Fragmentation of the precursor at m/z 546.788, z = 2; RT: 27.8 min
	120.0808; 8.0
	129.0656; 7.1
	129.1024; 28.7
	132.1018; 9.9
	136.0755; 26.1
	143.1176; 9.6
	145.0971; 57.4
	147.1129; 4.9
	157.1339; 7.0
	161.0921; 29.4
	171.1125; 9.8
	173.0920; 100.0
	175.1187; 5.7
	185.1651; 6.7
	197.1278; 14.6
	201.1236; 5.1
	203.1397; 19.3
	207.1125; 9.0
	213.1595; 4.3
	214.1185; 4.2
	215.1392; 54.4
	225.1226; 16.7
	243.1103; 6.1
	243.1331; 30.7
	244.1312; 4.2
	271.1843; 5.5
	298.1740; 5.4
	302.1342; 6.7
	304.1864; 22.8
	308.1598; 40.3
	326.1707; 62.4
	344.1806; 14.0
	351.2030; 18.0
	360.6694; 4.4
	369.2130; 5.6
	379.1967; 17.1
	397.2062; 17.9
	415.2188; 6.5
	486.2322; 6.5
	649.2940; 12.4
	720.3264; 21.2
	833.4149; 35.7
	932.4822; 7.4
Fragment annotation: Y immonium 136.08; y2 161.09; b2 244.13; b7++ 360.67; b5 486.23; b6 649.29; b7 720.33; b8 833.41; b9 932.48
Putative peptide: KDGGQYALVAA (0.99)
Mods: none
Theoretical neutral mass: 1091.5611 Da
Intensity explained: 19%
Backbone bonds with an ion: 6 of 10
Organism: Mus musculus
Precursor neutral mass: 1091.561 Da
Peptide ends: one end was not made by the enzyme

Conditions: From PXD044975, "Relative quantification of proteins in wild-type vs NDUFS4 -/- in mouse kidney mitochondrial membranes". Biological source: Mus musculus. The study examines how loss of complex I subunit NDUFS4, in a mouse model of Leigh syndrome, affects complex I structure, assembly and function. This dataset gives label-free relative quantification of proteins in kidney mitochondrial membranes from wild-type and ndufs4 knockout littermates, with repeated injections of one sample per genotype. The sample: material: kidney mitochondrial membranes; genotype: Ndufs4 knockout (-/-); health: Leigh syndrome model; time: age 4-5 weeks. Cleaved with trypsin. These are HCD spectra acquired on Q Exactive HF.